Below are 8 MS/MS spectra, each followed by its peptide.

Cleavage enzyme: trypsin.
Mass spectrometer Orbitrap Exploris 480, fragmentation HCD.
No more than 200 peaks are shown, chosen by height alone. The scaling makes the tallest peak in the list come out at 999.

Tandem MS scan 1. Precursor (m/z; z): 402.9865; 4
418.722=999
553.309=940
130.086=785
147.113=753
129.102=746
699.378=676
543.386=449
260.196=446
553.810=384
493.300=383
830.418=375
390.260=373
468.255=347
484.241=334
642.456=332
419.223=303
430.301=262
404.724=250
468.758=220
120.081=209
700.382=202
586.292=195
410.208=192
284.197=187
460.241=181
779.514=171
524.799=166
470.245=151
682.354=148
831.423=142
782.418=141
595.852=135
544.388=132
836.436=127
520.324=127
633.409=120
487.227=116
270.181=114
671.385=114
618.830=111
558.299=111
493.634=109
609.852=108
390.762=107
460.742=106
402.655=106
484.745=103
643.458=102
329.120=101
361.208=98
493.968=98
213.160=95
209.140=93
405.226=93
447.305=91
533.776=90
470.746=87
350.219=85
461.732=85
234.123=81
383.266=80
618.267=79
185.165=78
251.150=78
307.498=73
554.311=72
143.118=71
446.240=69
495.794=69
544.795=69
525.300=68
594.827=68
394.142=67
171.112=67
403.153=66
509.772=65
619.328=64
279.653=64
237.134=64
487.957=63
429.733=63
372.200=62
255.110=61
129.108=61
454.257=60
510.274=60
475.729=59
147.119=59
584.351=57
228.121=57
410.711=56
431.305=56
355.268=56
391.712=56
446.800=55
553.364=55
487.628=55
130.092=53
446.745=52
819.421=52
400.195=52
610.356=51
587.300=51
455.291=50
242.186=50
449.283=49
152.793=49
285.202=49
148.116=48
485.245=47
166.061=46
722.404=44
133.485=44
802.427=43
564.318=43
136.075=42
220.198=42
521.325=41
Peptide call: MDRQSVLHVLGILK [confident]
Mods: none
Mass error: -0.8 ppm
Measured neutral mass: 1607.917 Da
Peak labels:
147.113 → y1+ +K
260.196 → y2+ +L
430.301 → y4+ +GI
543.386 → y5+ +L
642.456 → y6+ +V
779.514 → y7+ +H
390.260 → y7++
446.800 → y8++ +L
493.300 → y13+++
618.267 → b5+
830.418 → b7+ +VL
484.241 → b8++ +H
533.776 → b9++ +V
618.830 → b11++ +LG
129.102 → y1-H2O+
130.086 → y1-NH3+
242.186 → y2-H2O+
355.268 → y3-H2O+
475.729 → b8-NH3++
802.427 → a7+
270.181 → int VLG
284.197 → int LGI
350.219 → int VLH
372.200 → int RQS
383.266 → int VLGI
400.195 → int DRQ
449.283 → int VLHV
487.227 → int DRQS
148.116 → y1+ M+1
285.202 → int LGI M+1
390.762 → y7++ M+1
431.305 → y4+ M+1
484.745 → b8++ M+1
485.245 → b8++ M+2
493.634 → y13+++ M+1
493.968 → y13+++ M+2
544.388 → y5+ M+1
619.328 → b11++ M+1
643.458 → y6+ M+1
831.423 → b7+ M+1

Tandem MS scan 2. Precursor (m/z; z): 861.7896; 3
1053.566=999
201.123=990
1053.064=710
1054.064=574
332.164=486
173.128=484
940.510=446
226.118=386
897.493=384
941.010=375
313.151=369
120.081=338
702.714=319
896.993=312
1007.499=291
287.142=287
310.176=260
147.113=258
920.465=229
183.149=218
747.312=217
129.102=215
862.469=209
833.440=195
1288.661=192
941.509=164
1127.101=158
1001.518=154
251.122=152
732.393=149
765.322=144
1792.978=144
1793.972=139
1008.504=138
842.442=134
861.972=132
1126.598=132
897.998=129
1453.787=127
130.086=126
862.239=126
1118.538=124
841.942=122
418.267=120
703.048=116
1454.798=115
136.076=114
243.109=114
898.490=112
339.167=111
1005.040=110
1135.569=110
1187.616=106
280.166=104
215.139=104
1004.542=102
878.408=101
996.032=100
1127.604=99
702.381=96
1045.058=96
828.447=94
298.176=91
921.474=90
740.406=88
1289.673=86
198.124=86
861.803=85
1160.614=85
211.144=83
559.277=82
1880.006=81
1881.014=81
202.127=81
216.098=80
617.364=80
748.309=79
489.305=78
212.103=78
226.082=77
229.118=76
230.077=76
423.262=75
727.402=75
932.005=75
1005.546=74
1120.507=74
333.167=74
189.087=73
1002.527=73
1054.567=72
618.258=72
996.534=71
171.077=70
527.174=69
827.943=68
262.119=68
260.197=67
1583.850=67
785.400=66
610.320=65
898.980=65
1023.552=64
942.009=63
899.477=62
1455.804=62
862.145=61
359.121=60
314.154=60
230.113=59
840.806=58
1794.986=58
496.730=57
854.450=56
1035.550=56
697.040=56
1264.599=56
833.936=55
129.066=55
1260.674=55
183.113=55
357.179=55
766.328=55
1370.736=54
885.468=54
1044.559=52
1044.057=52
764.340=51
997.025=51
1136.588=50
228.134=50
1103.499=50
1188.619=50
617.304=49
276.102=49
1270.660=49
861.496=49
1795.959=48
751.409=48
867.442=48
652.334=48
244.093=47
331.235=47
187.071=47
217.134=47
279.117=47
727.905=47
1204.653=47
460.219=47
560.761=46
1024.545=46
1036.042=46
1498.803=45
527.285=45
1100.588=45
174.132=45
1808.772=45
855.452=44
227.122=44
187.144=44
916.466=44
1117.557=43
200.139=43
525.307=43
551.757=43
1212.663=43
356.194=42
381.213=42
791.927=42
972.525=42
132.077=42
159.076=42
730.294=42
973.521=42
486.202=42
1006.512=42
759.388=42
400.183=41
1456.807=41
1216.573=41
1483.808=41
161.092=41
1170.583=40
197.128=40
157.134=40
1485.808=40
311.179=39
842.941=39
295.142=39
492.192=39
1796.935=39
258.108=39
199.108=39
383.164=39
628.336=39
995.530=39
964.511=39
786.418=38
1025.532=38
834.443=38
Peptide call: SLMFPQSPLEGFIIRC(+57.02)GNLIYK [confident]
Mods: carbamidomethylation on C16
Mass error: +3.1 ppm
Measured neutral mass: 2582.347 Da
Peak labels:
147.113 → y1+ +K
310.176 → y2+ +Y
423.262 → y3+ +I
867.442 → y7+
1453.787 → y12+
727.402 → y12++
791.927 → y13++ +E
1792.978 → y15+ +PL
896.993 → y15++
1880.006 → y16+ +S
940.510 → y16++
1004.542 → y17++ +Q
1053.064 → y18++ +P
1126.598 → y19++ +F
201.123 → b2+ +SL
332.164 → b3+ +M
1001.518 → b9+
129.102 → y1-H2O+
130.086 → y1-NH3+
1006.512 → y8-NH3+
995.530 → y17-H2O++
996.032 → y17-NH3++
1044.057 → y18-H2O++
183.113 → b2-H2O+
173.128 → a2+
973.521 → a9+
280.166 → int SPL-H2O
295.142 → int PQS-H2O
298.176 → int SPL
313.151 → int PQS
460.219 → int FPQS
652.334 → int PQSPLE
120.081 → imm. F
136.076 → imm. Y
174.132 → a2+ M+1
202.127 → b2+ M+1
311.179 → y2+ M+1
314.154 → int PQS M+1
333.167 → b3+ M+1
727.905 → y12++ M+1
897.493 → y15++ M+1
897.998 → y15++ M+2
941.010 → y16++ M+1
941.509 → y16++ M+2
942.009 → y16++ M+3
996.534 → y17-NH3++ M+1
1002.527 → b9+ M+1
1005.040 → y17++ M+1
1005.546 → y17++ M+2
1044.559 → y18-H2O++ M+1
1045.058 → y18-H2O++ M+2
1053.566 → y18++ M+1
1054.064 → y18++ M+2
1054.567 → y18++ M+3
1127.101 → y19++ M+1
1127.604 → y19++ M+2
1454.798 → y12+ M+1
1455.804 → y12+ M+2
1456.807 → y12+ M+3
1793.972 → y15+ M+1
1794.986 → y15+ M+2
1881.014 → y16+ M+1

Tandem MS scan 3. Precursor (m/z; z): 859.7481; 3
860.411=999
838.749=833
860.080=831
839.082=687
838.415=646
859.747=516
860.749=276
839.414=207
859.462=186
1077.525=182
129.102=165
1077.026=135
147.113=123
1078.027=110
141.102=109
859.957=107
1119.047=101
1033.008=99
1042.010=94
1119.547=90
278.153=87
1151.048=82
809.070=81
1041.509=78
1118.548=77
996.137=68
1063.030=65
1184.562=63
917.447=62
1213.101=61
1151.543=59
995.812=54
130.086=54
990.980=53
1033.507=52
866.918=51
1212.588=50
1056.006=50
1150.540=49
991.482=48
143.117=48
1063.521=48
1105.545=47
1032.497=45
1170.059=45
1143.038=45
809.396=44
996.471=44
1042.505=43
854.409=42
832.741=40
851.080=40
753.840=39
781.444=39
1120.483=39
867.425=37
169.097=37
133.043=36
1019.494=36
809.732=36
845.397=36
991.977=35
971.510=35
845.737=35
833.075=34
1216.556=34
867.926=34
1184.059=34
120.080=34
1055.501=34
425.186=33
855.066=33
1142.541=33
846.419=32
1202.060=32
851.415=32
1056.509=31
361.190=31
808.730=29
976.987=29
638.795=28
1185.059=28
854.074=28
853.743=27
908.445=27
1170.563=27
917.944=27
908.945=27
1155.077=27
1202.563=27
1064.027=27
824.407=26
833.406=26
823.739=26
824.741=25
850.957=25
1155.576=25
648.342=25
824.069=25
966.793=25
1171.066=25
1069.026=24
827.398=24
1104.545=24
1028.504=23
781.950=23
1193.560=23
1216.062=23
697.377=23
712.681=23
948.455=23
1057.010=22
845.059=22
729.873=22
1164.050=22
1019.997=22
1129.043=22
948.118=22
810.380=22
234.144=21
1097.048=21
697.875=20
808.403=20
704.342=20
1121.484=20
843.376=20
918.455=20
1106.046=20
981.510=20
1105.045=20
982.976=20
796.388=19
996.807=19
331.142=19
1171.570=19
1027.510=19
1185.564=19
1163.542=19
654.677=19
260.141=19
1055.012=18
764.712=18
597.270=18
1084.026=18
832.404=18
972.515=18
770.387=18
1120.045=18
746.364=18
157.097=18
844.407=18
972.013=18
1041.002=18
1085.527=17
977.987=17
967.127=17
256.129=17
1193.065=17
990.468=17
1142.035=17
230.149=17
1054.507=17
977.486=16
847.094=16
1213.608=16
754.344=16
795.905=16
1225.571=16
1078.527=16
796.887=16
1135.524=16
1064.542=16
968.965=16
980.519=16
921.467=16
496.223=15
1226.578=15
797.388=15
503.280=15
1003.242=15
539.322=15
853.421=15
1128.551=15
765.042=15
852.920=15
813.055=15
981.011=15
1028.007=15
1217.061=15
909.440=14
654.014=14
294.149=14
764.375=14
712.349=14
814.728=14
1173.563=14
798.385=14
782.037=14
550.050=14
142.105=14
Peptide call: GLC(+57.02)TGC(+57.02)SRLDRTEIITFTAM(+15.99)MK [fairly confident]
Mods: carbamidomethylation on C3, carbamidomethylation on C6 and oxidation on M20
Mass error: +0.2 ppm
Measured neutral mass: 2576.222 Da
Peak labels:
147.113 → y1+ +K
278.153 → y2+ +M
425.186 → y3+ +M(+15.99)
496.223 → y4+ +A
597.270 → y5+ +T
331.142 → b3+ +GLC(+57.02)
1120.483 → b10+
638.795 → b11++ +R
753.840 → b13++ +TE
810.380 → b14++ +I
866.918 → b15++ +I
917.447 → b16++ +T
990.980 → b17++ +F
1041.509 → b18++ +T
1077.026 → b19++ +A
1150.540 → b20++ +M(+15.99)
1216.062 → b21++ +M
129.102 → y1-H2O+
130.086 → y1-NH3+
260.141 → y2-H2O+
361.190 → y3-CH4SO+
908.445 → b16-H2O++
1032.497 → b18-H2O++
1142.035 → b20-NH3++
143.117 → a2+
838.415 → parent-CH4SO+++
853.743 → parent-H2O+++
859.747 → parent+++
120.080 → imm. F
133.043 → imm. C(cam)
754.344 → b13++ M+1
838.749 → parent-CH4SO+++ M+1
839.082 → parent-CH4SO+++ M+2
839.414 → parent-CH4SO+++ M+3
854.074 → parent-H2O+++ M+1
854.409 → parent-H2O+++ M+2
860.080 → parent+++ M+1
860.411 → parent+++ M+2
860.749 → parent+++ M+3
867.425 → b15++ M+1
867.926 → b15++ M+2
908.945 → b16-H2O++ M+1
909.440 → b16-H2O++ M+2
917.944 → b16++ M+1
991.482 → b17++ M+1
991.977 → b17++ M+2
1042.010 → b18++ M+1
1042.505 → b18++ M+2
1077.525 → b19++ M+1
1078.027 → b19++ M+2
1078.527 → b19++ M+3
1121.484 → b10+ M+1
1142.541 → b20-NH3++ M+1
1143.038 → b20-NH3++ M+2
1151.048 → b20++ M+1
1151.543 → b20++ M+2
1216.556 → b21++ M+1
1217.061 → b21++ M+2

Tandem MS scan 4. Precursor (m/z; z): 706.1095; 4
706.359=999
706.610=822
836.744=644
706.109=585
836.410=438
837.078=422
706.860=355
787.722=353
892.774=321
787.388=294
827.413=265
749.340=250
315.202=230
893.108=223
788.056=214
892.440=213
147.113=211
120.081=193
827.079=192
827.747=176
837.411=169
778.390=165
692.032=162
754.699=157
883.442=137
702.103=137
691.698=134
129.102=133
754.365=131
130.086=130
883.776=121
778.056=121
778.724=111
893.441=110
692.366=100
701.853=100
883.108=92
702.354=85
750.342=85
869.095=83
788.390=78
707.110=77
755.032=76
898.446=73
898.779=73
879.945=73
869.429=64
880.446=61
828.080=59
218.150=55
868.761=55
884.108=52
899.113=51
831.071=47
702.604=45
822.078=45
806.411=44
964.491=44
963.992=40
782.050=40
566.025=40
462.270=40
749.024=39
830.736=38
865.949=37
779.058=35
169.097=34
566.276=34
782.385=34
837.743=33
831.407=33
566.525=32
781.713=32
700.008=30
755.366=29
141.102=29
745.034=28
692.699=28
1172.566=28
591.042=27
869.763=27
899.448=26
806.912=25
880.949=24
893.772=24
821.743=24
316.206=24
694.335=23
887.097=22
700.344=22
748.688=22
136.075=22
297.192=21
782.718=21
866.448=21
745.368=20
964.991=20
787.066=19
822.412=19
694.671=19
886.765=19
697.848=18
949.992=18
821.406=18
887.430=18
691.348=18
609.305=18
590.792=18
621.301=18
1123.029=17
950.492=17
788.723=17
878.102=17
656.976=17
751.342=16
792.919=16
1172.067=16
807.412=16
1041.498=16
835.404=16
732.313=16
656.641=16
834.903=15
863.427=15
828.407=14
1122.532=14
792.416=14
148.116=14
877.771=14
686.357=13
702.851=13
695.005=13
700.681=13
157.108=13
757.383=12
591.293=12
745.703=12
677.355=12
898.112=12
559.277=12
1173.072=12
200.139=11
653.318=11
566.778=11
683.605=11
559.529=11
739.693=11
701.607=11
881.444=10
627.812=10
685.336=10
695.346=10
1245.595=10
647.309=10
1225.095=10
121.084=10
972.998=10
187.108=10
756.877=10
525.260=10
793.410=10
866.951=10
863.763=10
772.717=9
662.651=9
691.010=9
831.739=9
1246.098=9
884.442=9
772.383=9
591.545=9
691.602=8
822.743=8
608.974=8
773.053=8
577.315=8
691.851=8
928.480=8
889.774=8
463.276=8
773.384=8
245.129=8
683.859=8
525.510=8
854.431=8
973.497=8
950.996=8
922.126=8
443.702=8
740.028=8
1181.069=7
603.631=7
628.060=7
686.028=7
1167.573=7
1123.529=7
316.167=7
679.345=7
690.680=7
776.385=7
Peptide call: RLGC(+57.02)FDHAQRQLGERC(+57.02)LYVFPAK [confident]
Mods: carbamidomethylation on C4 and carbamidomethylation on C16
Mass error: +0.9 ppm
Measured neutral mass: 2820.409 Da
Peak labels:
147.113 → y1+ +K
218.150 → y2+ +A
315.202 → y3+ +P
462.270 → y4+ +F
577.315 → y9++
691.698 → y17+++
749.340 → b6+
443.702 → b7++ +H
621.301 → b10++ +AQR
685.336 → b11++ +Q
834.903 → b14++ +LGE
608.974 → b15+++ +R
700.008 → b17+++ +C(+57.02)L
754.365 → b18+++ +Y
787.388 → b19+++ +V
836.410 → b20+++ +F
868.761 → b21+++ +P
892.440 → b22+++ +A
129.102 → y1-H2O+
130.086 → y1-NH3+
200.139 → y2-H2O+
297.192 → y3-H2O+
732.313 → b6-NH3+
1122.532 → b18-NH3++
1172.067 → b19-NH3++
1245.595 → b20-NH3++
701.607 → parent-H2O++++
701.853 → parent-NH3++++
706.109 → parent++++
141.102 → int PA-CO
169.097 → int PA
245.129 → int FP
316.167 → int FPA
120.081 → imm. F
136.075 → imm. Y
121.084 → imm. F M+1
148.116 → y1+ M+1
316.206 → y3+ M+1
463.276 → y4+ M+1
609.305 → b15+++ M+1
692.032 → y17+++ M+1
692.366 → y17+++ M+2
692.699 → y17+++ M+3
700.344 → b17+++ M+1
700.681 → b17+++ M+2
702.103 → parent-NH3++++ M+1
702.354 → parent-NH3++++ M+2
702.604 → parent-NH3++++ M+3
706.359 → parent++++ M+1
706.610 → parent++++ M+2
706.860 → parent++++ M+3
750.342 → b6+ M+1
751.342 → b6+ M+2
754.699 → b18+++ M+1
755.032 → b18+++ M+2
755.366 → b18+++ M+3
787.722 → b19+++ M+1
788.056 → b19+++ M+2
788.390 → b19+++ M+3
835.404 → b14++ M+1
836.744 → b20+++ M+1
837.078 → b20+++ M+2
837.411 → b20+++ M+3
869.095 → b21+++ M+1
869.429 → b21+++ M+2
869.763 → b21+++ M+3
892.774 → b22+++ M+1
893.108 → b22+++ M+2
893.441 → b22+++ M+3
1123.029 → b18-NH3++ M+1
1123.529 → b18-NH3++ M+2
1172.566 → b19-NH3++ M+1
1173.072 → b19-NH3++ M+2
1246.098 → b20-NH3++ M+1

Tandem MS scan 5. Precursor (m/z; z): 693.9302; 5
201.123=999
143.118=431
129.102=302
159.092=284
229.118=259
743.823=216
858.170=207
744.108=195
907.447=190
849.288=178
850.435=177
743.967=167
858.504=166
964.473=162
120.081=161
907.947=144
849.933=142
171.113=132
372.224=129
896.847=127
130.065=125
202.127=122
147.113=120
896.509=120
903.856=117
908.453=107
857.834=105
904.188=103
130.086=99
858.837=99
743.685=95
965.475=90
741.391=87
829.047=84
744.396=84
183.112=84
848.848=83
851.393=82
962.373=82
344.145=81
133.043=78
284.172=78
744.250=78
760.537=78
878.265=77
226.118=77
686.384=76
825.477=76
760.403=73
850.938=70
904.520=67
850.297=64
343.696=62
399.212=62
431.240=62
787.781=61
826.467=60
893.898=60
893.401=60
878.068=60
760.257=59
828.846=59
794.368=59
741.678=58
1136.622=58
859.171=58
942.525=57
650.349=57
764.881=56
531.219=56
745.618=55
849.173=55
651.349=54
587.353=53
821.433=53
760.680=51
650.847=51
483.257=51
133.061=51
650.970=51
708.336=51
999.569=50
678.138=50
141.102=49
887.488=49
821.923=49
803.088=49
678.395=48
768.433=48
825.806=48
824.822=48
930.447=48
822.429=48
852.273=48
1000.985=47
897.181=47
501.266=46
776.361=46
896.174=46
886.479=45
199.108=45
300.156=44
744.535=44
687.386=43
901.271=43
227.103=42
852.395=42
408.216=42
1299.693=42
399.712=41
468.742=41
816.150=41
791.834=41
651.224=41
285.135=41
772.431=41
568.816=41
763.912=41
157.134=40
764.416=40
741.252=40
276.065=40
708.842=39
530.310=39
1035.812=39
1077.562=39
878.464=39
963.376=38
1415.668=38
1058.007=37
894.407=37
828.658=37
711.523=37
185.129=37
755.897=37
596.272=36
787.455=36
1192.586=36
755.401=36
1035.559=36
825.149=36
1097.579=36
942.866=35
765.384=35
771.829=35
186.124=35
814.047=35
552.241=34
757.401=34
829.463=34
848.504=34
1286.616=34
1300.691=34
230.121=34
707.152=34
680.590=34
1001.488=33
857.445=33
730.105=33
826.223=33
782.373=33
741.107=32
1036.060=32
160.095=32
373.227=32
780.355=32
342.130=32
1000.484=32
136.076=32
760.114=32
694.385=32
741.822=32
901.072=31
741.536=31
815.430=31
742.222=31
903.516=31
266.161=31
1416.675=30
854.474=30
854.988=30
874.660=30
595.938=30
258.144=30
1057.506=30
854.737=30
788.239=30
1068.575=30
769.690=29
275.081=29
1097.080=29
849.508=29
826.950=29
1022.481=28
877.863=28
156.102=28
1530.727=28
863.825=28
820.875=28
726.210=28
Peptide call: GLEIAHDDILDC(+57.02)NWDGDQVYHLNEIVFHK [confident]
Mods: carbamidomethylation on C12
Mass error: +1.5 ppm
Measured neutral mass: 3464.615 Da
Peak labels:
147.113 → y1+ +K
284.172 → y2+ +H
431.240 → y3+ +F
530.310 → y4+ +V
772.431 → y6+ +EI
886.479 → y7+ +N
999.569 → y8+ +L
1136.622 → y9+ +H
568.816 → y9++
1299.693 → y10+ +Y
650.349 → y10++
763.912 → y12++ +QV
821.433 → y13++ +D
849.933 → y14++ +G
907.447 → y15++ +D
1000.484 → y16++ +W
1057.506 → y17++ +N
171.113 → b2+ +GL
300.156 → b3+ +E
851.393 → b8+
964.473 → b9+ +I
1077.562 → b10+ +L
1192.586 → b11+ +D
129.102 → y1-H2O+
130.086 → y1-NH3+
266.161 → y2-H2O+
755.401 → y6-NH3+
143.118 → a2+
344.145 → int DDI
120.081 → imm. F
133.043 → imm. C(cam)
136.076 → imm. Y
159.092 → imm. W
160.095 → imm. W M+1
650.847 → y10++ M+1
651.349 → y10++ M+2
764.416 → y12++ M+1
850.435 → y14++ M+1
850.938 → y14++ M+2
852.395 → b8+ M+1
887.488 → y7+ M+1
907.947 → y15++ M+1
908.453 → y15++ M+2
965.475 → b9+ M+1
1000.985 → y16++ M+1
1001.488 → y16++ M+2
1058.007 → y17++ M+1
1300.691 → y10+ M+1

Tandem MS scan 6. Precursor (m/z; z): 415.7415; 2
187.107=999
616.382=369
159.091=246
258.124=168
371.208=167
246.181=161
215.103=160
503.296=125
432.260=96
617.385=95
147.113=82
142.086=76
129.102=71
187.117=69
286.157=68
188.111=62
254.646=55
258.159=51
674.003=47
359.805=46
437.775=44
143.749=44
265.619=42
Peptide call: DVLAWVK [confident]
Mods: none
Mass error: -1.6 ppm
Measured neutral mass: 829.468 Da
Peak labels:
147.113 → y1+ +K
246.181 → y2+ +V
432.260 → y3+ +W
503.296 → y4+ +A
616.382 → y5+ +L
215.103 → b2+ +DV
129.102 → y1-H2O+
187.107 → a2+
258.124 → int AW
258.159 → int WV-CO
286.157 → int WV
371.208 → int LAW
159.091 → imm. W
188.111 → a2+ M+1
617.385 → y5+ M+1

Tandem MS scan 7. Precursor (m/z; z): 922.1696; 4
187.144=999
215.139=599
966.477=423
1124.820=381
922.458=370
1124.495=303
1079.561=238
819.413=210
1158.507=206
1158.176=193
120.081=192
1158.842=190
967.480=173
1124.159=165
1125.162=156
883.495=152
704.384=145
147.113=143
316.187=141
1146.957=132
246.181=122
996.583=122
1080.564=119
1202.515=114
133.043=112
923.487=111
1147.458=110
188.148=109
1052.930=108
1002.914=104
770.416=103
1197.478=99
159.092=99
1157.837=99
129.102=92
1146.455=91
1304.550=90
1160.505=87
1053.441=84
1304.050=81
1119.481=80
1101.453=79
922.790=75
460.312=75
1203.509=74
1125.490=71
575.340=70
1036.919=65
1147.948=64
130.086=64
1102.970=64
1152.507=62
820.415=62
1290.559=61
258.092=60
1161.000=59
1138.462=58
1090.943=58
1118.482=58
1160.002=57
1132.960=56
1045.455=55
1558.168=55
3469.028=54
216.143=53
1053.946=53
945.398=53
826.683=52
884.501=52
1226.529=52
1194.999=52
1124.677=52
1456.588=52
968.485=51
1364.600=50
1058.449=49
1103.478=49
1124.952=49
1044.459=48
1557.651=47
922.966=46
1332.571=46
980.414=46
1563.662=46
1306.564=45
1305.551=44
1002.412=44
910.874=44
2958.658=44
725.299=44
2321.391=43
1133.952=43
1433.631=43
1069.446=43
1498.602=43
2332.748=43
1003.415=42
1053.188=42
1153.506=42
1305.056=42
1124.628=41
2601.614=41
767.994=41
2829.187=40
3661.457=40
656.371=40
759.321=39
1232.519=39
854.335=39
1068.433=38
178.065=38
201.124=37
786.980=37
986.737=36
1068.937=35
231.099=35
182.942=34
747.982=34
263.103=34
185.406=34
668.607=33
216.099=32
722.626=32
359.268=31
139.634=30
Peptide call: TLTPC(+57.02)FTHGDC(+57.02)DLC(+57.02)REGLANC(+57.02)QLFDEDTIVK [fairly confident]
Mods: carbamidomethylation on C5, carbamidomethylation on C11, carbamidomethylation on C14 and carbamidomethylation on C21
Mass error: +4.8 ppm
Measured neutral mass: 3684.649 Da
Peak labels:
147.113 → y1+ +K
246.181 → y2+ +V
359.268 → y3+ +I
460.312 → y4+ +T
575.340 → y5+ +D
704.384 → y6+ +E
819.413 → y7+ +D
966.477 → y8+ +F
1079.561 → y9+ +L
1364.600 → y23++
1124.159 → y28+++
1157.837 → y29+++ +T
215.139 → b2+ +TL
316.187 → b3+ +T
1102.970 → b19++
1160.002 → b20++ +N
1304.050 → b22++ +C(+57.02)Q
129.102 → y1-H2O+
130.086 → y1-NH3+
1002.412 → b17-NH3++
1058.449 → b18-H2O++
187.144 → a2+
258.092 → int PC(+57.02)
263.103 → int FD
120.081 → imm. F
133.043 → imm. C(cam)
188.148 → a2+ M+1
216.143 → b2+ M+1
820.415 → y7+ M+1
967.480 → y8+ M+1
968.485 → y8+ M+2
1002.914 → b17-NH3++ M+1
1003.415 → b17-NH3++ M+2
1080.564 → y9+ M+1
1103.478 → b19++ M+1
1124.495 → y28+++ M+1
1124.820 → y28+++ M+2
1125.162 → y28+++ M+3
1158.176 → y29+++ M+1
1158.507 → y29+++ M+2
1158.842 → y29+++ M+3
1160.505 → b20++ M+1
1161.000 → b20++ M+2
1304.550 → b22++ M+1
1305.056 → b22++ M+2
1305.551 → b22++ M+3

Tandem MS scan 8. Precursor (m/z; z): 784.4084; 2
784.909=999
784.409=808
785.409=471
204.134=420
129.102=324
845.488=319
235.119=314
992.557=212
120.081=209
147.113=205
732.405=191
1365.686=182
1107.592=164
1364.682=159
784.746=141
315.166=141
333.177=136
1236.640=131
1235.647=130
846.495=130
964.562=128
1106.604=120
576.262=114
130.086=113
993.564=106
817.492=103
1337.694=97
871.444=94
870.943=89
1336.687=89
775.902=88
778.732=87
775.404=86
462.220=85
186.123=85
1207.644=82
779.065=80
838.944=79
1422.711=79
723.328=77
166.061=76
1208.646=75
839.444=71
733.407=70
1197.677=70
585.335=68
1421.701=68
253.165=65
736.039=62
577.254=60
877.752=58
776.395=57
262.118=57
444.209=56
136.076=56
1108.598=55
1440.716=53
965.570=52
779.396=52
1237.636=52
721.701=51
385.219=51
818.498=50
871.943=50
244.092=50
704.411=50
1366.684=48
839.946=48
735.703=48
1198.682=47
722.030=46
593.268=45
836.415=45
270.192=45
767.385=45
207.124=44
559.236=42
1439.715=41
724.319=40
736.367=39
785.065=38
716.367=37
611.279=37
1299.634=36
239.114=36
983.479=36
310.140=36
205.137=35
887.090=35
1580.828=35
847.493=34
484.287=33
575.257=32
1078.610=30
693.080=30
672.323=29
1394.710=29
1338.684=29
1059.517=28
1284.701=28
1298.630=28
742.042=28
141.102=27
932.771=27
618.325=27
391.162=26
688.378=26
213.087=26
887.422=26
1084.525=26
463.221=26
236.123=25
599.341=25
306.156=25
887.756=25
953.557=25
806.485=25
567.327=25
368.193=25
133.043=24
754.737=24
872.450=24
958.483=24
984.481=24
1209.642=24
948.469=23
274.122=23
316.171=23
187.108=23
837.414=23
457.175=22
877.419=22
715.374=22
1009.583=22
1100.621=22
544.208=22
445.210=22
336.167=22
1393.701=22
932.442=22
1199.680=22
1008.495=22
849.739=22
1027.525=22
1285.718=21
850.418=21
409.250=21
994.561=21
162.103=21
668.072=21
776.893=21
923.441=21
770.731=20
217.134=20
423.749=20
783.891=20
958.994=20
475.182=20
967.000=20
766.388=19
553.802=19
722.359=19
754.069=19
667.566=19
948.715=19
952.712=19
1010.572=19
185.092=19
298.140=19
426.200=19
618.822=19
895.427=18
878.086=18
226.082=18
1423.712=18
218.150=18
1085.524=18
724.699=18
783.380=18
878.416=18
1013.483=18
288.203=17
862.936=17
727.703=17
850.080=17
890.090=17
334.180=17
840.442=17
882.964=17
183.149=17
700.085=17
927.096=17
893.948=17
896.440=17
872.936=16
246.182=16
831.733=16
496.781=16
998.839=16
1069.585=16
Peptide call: IRDVTFLFNEEGK [confident]
Mods: none
Mass error: -1.2 ppm
Measured neutral mass: 1566.802 Da
Peak labels:
147.113 → y1+ +K
204.134 → y2+ +G
333.177 → y3+ +E
462.220 → y4+ +E
576.262 → y5+ +N
723.328 → y6+ +F
836.415 → y7+ +L
983.479 → y8+ +F
1084.525 → y9+ +T
1298.630 → y11+ +DV
270.192 → b2+ +IR
385.219 → b3+ +D
484.287 → b4+ +V
585.335 → b5+ +T
732.405 → b6+ +F
845.488 → b7+ +L
992.557 → b8+ +F
496.781 → b8++
1106.604 → b9+ +N
553.802 → b9++
1235.647 → b10+ +E
618.325 → b10++
1364.682 → b11+ +E
1421.701 → b12+ +G
129.102 → y1-H2O+
130.086 → y1-NH3+
186.123 → y2-H2O+
187.108 → y2-NH3+
315.166 → y3-H2O+
444.209 → y4-H2O+
559.236 → y5-NH3+
253.165 → b2-NH3+
368.193 → b3-NH3+
567.327 → b5-H2O+
715.374 → b6-NH3+
704.411 → a6+
817.492 → a7+
964.562 → a8+
1078.610 → a9+
1207.644 → a10+
1336.687 → a11+
775.404 → parent-H2O++
784.409 → parent++
226.082 → int NE-H2O
244.092 → int NE
262.118 → int FN
391.162 → int FNE
463.221 → int DVTF
120.081 → imm. F
205.137 → y2+ M+1
316.171 → y3-H2O+ M+1
334.180 → y3+ M+1
445.210 → y4-H2O+ M+1
618.822 → b10++ M+1
733.407 → b6+ M+1
775.902 → parent-H2O++ M+1
784.909 → parent++ M+1
785.409 → parent++ M+2
818.498 → a7+ M+1
837.414 → y7+ M+1
846.495 → b7+ M+1
847.493 → b7+ M+2
965.570 → a8+ M+1
984.481 → y8+ M+1
993.564 → b8+ M+1
994.561 → b8+ M+2
1085.524 → y9+ M+1
1208.646 → a10+ M+1
1209.642 → a10+ M+2
1236.640 → b10+ M+1
1237.636 → b10+ M+2
1299.634 → y11+ M+1
1337.694 → a11+ M+1
1365.686 → b11+ M+1
1366.684 → b11+ M+2
1422.711 → b12+ M+1
1423.712 → b12+ M+2